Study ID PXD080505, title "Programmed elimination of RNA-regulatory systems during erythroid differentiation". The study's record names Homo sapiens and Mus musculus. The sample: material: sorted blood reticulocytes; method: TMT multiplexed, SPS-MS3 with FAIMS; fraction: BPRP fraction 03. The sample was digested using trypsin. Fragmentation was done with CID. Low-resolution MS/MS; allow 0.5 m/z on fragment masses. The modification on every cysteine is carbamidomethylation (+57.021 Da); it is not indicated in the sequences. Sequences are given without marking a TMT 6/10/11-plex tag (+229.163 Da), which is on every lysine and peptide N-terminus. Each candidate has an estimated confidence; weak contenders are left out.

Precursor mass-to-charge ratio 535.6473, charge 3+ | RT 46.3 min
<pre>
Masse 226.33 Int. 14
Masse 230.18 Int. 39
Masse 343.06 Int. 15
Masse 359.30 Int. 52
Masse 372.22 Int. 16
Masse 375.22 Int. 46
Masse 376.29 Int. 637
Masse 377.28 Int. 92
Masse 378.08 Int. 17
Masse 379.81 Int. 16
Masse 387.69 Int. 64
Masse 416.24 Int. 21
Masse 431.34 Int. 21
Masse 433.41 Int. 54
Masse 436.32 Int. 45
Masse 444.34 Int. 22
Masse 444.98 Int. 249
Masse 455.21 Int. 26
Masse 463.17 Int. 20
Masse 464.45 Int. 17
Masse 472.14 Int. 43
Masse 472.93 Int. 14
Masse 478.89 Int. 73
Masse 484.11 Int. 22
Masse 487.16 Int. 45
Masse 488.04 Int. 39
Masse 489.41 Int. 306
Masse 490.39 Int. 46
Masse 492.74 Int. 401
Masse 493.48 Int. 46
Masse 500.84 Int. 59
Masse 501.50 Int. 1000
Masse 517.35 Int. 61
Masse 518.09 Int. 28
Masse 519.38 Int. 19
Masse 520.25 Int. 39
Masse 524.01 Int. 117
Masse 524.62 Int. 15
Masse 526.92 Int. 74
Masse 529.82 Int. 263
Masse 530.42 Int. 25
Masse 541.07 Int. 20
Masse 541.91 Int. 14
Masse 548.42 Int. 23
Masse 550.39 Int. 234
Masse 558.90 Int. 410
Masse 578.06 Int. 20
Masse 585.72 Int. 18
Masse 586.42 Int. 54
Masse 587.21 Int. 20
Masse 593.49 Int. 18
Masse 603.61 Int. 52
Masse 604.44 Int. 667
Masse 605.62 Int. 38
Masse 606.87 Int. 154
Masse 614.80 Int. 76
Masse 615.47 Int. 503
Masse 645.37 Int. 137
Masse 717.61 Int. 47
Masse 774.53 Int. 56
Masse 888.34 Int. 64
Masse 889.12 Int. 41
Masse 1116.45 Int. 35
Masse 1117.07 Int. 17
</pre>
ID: SSLQENLDLK
P(correct): 99%
Modifications: only the fixed ones
Elemental formula: C64[13C]8H123N15[15N]2O23
Calculated mass: 1603.9187 Da
Matched intensity: 72%
Cleavages seen: 7 of 9
From protein: Supervillin (Svil, Q8K4L3)
Residues: 983-992
Species: Mus musculus
Order taken from the database: S1-L3
Assigned peaks: 376.29 y1 | 489.41 y2 | 604.44 y3 | 717.61 y4 | 416.24 y5²⁺ | 517.35 b3 | 645.37 b4 | 774.53 b5 | 444.98 b6²⁺ | 501.50 b7²⁺ | 558.90 b8²⁺ | 615.47 b9²⁺ | 586.42 y3-H2O | 492.74 b7-H2O²⁺ or b7-NH3²⁺ | 529.82 parent-H2O³⁺ | 377.28 y1 isotope | 490.39 y2 isotope | 605.62 y3 isotope